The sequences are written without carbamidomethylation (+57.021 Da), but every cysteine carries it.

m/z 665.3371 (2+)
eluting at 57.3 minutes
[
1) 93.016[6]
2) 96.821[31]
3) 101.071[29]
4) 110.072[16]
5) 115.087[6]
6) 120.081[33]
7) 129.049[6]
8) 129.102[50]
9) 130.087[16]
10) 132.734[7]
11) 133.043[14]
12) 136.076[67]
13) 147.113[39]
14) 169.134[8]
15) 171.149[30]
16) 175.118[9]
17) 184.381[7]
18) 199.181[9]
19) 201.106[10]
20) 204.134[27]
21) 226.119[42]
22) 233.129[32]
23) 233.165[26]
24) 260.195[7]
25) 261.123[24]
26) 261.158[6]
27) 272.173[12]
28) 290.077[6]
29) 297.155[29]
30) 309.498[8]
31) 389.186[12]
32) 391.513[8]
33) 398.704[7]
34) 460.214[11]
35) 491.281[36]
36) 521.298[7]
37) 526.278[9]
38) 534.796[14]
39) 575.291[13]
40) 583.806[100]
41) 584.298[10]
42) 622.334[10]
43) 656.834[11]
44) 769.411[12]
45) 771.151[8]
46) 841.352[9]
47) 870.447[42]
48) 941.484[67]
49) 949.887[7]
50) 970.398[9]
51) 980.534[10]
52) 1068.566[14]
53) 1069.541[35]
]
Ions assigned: y1+ +K 147.113; y5+ 521.298; y6+ +T 622.334; y7+ +F 769.411; y8+ +T 870.447; y9+ +A 941.484; y10+ +Q 1069.541; y11++ +P 583.806; b2+ +YP 261.123; b3+ +Q 389.186; b4+ +A 460.214; y1-H2O+ 129.102; y1-NH3+ 130.087; y10-H2O++ 526.278; y11-NH3++ 575.291; a2+ 233.129; parent-NH3++ 656.834; internal PQ 226.119; internal PQA 297.155; immonium Q 101.071; immonium F 120.081; immonium Y 136.076
Rank 1: YPQATFTSTSVK (very strong, 99%)
Chemical formula: C60H92N14O20; Calculated mass: 1328.6612 Da; Share of listed intensity explained: 64%; Bond coverage: 8 of 11; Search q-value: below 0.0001; Source protein: Protein YceI (yceI, P0A8X3); Location: 102-113; Protein's organism: Escherichia coli

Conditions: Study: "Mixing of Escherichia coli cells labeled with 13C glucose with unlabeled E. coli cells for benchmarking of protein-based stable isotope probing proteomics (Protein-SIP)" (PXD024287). The biological source of the sample is Escherichia coli. Benchmark for protein-based stable isotope probing (Protein-SIP) algorithms. Escherichia coli was grown to near-complete labeling on M9 glucose in which 1% or 10% of the glucose was single-carbon (13C2) or fully labeled (13C1-6) 13C glucose, in triplicate cultures. Labeled cells were then mixed with unlabeled cells at fixed ratios (50% to 99% unlabeled) to test quantification of partial labeling. Sample details: strain: K-12; material: cell pellet; medium: M9 minimal medium with glucose. Proteolysis was carried out with trypsin. MS2 spectra: HCD, acquired on Q Exactive Plus.